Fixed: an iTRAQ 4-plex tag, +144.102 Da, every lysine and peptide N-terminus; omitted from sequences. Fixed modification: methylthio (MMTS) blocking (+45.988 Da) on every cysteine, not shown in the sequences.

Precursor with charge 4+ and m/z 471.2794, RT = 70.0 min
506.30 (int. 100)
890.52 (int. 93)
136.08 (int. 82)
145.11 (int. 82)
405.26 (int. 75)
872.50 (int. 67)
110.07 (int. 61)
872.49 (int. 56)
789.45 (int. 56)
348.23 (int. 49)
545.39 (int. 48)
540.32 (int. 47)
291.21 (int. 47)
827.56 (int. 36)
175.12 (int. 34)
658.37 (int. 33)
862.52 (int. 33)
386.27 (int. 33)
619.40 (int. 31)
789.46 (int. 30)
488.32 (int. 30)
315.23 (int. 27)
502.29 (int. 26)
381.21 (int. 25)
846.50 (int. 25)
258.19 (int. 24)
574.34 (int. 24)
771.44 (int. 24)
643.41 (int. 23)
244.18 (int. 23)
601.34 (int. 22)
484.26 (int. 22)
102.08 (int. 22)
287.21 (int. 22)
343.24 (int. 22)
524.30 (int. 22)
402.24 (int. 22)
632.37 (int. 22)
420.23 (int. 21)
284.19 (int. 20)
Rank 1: KGVSETIYPLTGGK [0.99]
Chemical formula: C77[13C]9H144N19[15N]3O24
Calculated mass: 1881.0937 Da
Error: -2.8 ppm
Explained intensity: 46%
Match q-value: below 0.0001
Precursor neutral mass: 1881.088 Da
Residues whose order the peaks leave open: K1-E5, I7-P9
Peak assignments: 291.21 is y1, 348.23 is y2, 405.26 is y3, 506.30 is y4, 619.40 is y5, 789.46 is b5, 890.52 is b6, 632.37 is b9²⁺, 872.50 is b6-H2O, 862.52 is a6, 136.08 is Imm-Y, 145.11 is intact tag

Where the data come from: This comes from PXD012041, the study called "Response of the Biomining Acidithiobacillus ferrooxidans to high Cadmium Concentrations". Source organism: Acidithiobacillus ferrooxidans ATCC 53993. Sample details: strain: ATCC 53993; material: cells; itraq mix: control (114), adapted to 100 mM CdSO4 (115), 60 min shock in 75 mM CdSO4 (116). Protease: trypsin. Source instrument: TripleTOF 5600.